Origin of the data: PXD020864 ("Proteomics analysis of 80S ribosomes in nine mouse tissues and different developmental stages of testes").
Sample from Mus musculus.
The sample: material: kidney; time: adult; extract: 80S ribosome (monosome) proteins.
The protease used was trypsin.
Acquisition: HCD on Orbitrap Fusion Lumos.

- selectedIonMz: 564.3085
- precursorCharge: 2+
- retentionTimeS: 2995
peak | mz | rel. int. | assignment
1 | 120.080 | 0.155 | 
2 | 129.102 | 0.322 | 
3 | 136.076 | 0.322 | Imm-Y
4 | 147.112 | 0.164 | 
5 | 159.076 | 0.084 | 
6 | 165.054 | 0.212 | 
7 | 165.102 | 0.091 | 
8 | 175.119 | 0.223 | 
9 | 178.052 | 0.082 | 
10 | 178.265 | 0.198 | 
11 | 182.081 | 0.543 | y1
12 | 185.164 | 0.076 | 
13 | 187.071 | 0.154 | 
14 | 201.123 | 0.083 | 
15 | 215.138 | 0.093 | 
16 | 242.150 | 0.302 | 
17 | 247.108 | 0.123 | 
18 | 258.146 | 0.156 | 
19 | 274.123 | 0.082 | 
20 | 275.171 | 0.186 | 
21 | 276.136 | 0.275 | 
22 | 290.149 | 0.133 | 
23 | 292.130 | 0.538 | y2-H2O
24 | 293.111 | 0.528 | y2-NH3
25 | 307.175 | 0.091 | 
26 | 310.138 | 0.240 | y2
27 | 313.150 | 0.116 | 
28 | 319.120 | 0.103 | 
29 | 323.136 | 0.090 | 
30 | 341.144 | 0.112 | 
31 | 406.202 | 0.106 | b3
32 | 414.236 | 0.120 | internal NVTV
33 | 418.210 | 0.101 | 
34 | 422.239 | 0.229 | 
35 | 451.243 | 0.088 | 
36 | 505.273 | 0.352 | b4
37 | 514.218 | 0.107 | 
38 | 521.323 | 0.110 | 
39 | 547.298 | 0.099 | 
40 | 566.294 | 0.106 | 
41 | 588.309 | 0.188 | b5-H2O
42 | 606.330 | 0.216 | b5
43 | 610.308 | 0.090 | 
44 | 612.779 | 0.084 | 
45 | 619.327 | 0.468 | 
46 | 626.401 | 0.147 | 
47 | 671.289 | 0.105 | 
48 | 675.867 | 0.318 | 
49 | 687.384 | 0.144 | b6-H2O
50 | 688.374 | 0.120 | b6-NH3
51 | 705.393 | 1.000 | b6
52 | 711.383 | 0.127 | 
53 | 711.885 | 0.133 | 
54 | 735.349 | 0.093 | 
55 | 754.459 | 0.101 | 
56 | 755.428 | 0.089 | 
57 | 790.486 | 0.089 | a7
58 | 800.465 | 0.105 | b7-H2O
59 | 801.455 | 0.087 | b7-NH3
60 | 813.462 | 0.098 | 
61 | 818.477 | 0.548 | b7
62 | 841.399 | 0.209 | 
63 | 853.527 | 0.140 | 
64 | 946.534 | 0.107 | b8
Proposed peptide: KYNVTVIQY (99%)
PTMs: none; Molecular formula: C53H82N12O15; Backbone bonds with an ion: 6 of 8; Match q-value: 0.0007; Taxon: Mus musculus; Peptide ends: one end was not made by the enzyme; Order not shown by the fragments: K1-N3